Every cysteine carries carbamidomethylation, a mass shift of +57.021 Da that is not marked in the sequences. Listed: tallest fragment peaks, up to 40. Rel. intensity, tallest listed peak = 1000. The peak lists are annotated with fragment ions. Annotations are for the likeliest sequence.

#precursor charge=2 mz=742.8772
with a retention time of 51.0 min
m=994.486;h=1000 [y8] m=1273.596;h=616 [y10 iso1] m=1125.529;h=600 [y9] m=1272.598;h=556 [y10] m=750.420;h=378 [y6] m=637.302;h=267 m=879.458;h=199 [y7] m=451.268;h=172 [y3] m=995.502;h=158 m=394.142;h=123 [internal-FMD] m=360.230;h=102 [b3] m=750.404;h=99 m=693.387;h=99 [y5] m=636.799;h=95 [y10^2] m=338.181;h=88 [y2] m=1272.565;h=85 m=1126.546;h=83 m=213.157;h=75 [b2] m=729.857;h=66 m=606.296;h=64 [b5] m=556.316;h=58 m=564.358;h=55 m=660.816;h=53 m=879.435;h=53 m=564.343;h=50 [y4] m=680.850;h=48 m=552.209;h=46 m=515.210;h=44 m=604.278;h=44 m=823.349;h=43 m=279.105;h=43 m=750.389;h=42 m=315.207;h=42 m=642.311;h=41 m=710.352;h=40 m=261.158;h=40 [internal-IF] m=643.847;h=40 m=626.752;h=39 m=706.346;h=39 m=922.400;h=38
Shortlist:
#1 VIFMDEGEIIYR: 99%
Modifications: none | Chemical formula: C68H105N15O20S | Precursor error: +1.2 ppm | Intensity explained: 73% | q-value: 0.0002 | Order not shown by the fragments: V1-I2, Y11-R12

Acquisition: Sample organism: Candidatus Lokiarchaeum ossiferum. The study asks which proteins interact with the archaeal actin homologue (Lokiactin) in the Asgard archaeon Candidatus Lokiarchaeum ossiferum, as part of work on actin-dependent protrusion dynamics and crawling motility. Formaldehyde-crosslinked enrichment cultures were lysed, and Lokiactin complexes were immunoprecipitated with an anti-Lokiactin antibody, with IgG beads as the negative control, in replicate pull-downs. Recorded for this sample: material: formaldehyde-crosslinked cell lysate; treatment: IgG beads (control); extract: immunoprecipitation, on-bead digest. Proteolytic enzyme: trypsin. The peptides were measured on timsTOF HT.